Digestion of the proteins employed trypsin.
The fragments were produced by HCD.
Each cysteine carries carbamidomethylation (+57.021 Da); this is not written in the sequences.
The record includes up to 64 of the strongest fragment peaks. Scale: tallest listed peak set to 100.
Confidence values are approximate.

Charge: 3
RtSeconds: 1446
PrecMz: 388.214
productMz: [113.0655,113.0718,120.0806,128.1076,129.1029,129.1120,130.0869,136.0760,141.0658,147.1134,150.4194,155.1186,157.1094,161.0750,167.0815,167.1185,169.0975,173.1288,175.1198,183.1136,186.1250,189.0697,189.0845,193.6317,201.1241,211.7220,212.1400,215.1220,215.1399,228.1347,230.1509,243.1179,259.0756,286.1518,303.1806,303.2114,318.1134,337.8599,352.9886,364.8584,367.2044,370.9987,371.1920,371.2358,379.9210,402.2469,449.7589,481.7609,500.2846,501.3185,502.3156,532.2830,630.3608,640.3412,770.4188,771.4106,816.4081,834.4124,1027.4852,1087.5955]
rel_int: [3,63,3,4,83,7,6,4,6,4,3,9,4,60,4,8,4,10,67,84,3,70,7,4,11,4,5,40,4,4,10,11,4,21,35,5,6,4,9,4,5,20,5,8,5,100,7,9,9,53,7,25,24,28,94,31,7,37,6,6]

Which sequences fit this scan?
* VTKGM[+15.9949]EVVQR - 99%

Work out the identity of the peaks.
175.1198 → y1
303.1806 → y2
402.2469 → y3
501.3185 → y4
630.3608 → y5
834.4124 → y7
481.7609 → y8²⁺
532.2830 → y9²⁺
201.1241 → b2
157.1094 → y1-H2O
286.1518 → y2-NH3
770.4188 → y7-CH4SO
816.4081 → y7-H2O
449.7589 → y8-CH4SO²⁺
500.2846 → y9-CH4SO²⁺
183.1136 → b2-H2O
173.1288 → a2
186.1250 → internal KG
212.1400 → internal TK-H2O
228.1347 → internal VQ
230.1509 → internal TK